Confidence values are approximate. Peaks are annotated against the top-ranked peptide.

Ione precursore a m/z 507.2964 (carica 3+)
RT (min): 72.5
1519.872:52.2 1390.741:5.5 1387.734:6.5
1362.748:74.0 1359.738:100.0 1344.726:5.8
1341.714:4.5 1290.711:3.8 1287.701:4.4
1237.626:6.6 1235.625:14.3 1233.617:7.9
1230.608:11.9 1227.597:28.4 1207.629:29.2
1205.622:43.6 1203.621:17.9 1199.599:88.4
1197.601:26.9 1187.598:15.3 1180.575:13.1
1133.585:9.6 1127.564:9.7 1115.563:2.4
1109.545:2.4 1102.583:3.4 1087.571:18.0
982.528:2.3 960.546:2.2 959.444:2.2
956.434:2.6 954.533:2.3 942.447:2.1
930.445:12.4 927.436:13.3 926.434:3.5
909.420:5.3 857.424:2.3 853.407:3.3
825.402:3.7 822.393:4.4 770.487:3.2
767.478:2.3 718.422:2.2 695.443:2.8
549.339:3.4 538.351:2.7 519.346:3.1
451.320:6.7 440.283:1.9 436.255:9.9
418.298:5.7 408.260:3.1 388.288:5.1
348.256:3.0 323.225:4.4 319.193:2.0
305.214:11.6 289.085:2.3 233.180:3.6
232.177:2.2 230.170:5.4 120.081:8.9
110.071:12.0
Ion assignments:
y1 +K[TMTpro]	451.32
y2 +S	538.35
y6	1102.58
b1 +[TMTpro]-L	418.30
b3 +WN	718.42
b5 +LE[Cation:Na]	982.53
a5	954.53
prec	1519.87
whole tag	305.21
Best match: [TMTpro]-LWNLESK[TMTpro] plus a sodium ion in place of a proton (+21.982 Da), site not determined - 30%; else other - 70%
Measured neutral mass: 1518.867 Da

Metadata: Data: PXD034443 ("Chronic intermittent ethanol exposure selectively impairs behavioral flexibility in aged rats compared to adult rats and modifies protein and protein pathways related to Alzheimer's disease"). The sample originates from Rattus norvegicus. Digestion was done with trypsin. Spectra were acquired on Q Exactive HF.